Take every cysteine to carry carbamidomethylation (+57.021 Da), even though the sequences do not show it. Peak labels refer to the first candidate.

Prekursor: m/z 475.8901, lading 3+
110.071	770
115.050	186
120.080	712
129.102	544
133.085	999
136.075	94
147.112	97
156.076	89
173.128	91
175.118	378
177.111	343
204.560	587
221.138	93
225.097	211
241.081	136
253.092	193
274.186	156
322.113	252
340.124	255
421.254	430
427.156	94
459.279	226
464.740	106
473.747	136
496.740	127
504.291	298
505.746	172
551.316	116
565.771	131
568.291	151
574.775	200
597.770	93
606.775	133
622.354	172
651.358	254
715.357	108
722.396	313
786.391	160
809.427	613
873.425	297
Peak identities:
* 110.071 = imm. H
* 120.080 = imm. F
* 809.427 = y7-64
* 421.254 = y3
* 175.118 = y1
* 722.396 = y6-64
* 504.291 = y4-64
* 873.425 = y7
* 340.124 = internal SDH
* 651.358 = y5-64
* 322.113 = internal SDH-18
* 574.775 = y10-64^2+
* 115.050 = b2
* 505.746 = y8^2+
* 786.391 = y6
* 274.186 = y2
* 568.291 = y4
* 473.747 = y8-64^2+
* 606.775 = y10^2+
* 496.740 = y8-18^2+
* 715.357 = y5
* 427.156 = internal SDHS
* 597.770 = y10-18^2+
Best hit: GGVSDHSAFM[+15.9949]FVR (0.99)
Modifications: oxidation on M10
Chemical formula: C62H92N18O19S
Monoisotopic mass: 1424.6507 Da
Mass error: -1.6 ppm
Share of listed intensity explained: 60%
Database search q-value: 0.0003
Protein match: Myomesin 2 (Myom2, Q14BI5)
Protein positions: 361-373
Protein's organism: Mus musculus

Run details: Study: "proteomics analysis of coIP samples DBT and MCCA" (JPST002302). The analysed material came from Mus musculus. Conditions of this sample: treatment: anti-DBT antibody pull-down. Peptides were generated by digestion with trypsin. Fragmentation: HCD; instrument: Q Exactive.